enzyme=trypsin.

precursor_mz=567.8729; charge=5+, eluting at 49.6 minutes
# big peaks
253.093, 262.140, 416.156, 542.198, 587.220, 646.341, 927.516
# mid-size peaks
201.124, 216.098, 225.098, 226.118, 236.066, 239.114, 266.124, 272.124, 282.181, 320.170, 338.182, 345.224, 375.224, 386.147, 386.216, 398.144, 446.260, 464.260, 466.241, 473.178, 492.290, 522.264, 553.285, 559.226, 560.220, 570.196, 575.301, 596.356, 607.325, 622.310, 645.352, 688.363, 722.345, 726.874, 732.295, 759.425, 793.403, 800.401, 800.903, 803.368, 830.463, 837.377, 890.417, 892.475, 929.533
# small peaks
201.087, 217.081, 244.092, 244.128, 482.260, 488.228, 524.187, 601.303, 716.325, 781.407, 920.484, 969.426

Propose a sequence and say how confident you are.
- DHYGNPSSLHQFGTETHPAIAEALDK	99%

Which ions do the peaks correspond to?
int(AE)	201.087
int(SL)	201.124
a2+	225.098
int(TH)	239.114
y2-H2O+	244.128
b2+	253.093
y2+	262.140
int(HQ)	266.124
int(PSS)	272.124
int(PAI)	282.181
int(SLH-H2O)	320.170
int(SLH)	338.182
y3+	375.224
b3-H2O+	398.144
b3+	416.156
y4+	446.260
y9++	464.260
int(SLHQ)	466.241
b4+	473.178
int(PAIAE)	482.260
int(PSSLH)	522.264
a5+	559.226
b5-NH3+	570.196
y5+	575.301
b5+	587.220
y17+++	622.310
y6+	646.341
y14++	726.874
y7+	759.425
y15++	800.401
y15++ isotope	800.903
y8+	830.463
y9+	927.516

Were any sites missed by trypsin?
Zero.

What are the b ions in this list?
b2, b3, b4 and b5.

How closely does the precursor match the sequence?
From the calculated m/z, 567.8725, an error of +0.8 ppm follows.